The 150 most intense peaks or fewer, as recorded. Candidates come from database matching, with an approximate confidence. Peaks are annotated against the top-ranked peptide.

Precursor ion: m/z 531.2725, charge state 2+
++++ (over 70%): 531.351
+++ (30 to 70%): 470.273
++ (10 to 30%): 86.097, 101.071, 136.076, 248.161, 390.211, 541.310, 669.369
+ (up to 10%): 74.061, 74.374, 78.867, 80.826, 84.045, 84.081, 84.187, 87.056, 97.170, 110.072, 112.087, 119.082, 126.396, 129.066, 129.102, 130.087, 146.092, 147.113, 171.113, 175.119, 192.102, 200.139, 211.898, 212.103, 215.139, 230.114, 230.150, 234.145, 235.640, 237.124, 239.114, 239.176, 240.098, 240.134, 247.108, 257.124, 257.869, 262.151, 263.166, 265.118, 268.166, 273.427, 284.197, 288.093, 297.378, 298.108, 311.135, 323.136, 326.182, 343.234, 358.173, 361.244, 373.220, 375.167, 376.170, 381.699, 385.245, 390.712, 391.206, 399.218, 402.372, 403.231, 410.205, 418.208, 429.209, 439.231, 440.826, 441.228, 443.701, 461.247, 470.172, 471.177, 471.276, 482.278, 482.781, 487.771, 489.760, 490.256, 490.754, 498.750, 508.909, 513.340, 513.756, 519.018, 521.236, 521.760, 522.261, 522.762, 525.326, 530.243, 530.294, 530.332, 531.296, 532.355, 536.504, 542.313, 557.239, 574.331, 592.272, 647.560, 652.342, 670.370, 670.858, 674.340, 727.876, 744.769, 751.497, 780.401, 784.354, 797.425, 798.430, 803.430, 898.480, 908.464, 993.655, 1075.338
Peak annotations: 175.119: y1; 373.220: y3; 470.273: y4; 235.640: y4^2; 541.310: y5; 669.369: y6; 797.425: y7; 399.218: y7^2; 898.480: y8; 265.118: b2; 521.236: b4; 592.272: b5; 262.151: y5-H2O^2; 652.342: y6-NH3; 326.182: y6-H2O^2; 780.401: y7-NH3; 390.211: y7-H2O^2; 441.228: y8-NH3^2; 247.108: b2-H2O; 375.167: b3-H2O; 237.124: a2; 522.261: prec-H2O^2; 212.103: TQ-H2O internal; 230.114: TQ internal; 257.124: QQ internal; 358.173: TQQ internal; 429.209: TQQA internal; 74.061: immonium T; 84.045: immonium Q-NH3; 101.071: immonium Q; 112.087: immonium R-NH3; 136.076: immonium Y; 376.170: b3-H2O isotope; 390.712: y7-H2O^2 isotope; 471.276: y4 isotope; 522.762: prec-H2O^2 isotope; 542.313: y5 isotope; 670.370: y6 isotope; 798.430: y7 isotope
Top candidate: YTQQAPPTR (99%)
Calculated monoisotopic mass: 1060.5302 Da
Backbone bonds with an ion: 7 of 8
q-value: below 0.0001
Protein match: Eukaryotic translation initiation factor 4G1, isoform B (eIF4G1, A8DZ29)
Organism: Drosophila melanogaster
Stretches of unproven order: P7-T8

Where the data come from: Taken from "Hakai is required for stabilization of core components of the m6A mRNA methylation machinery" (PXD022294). Species: Drosophila melanogaster. The sample was digested using trypsin. Data were collected with HCD fragmentation on Q Exactive Plus.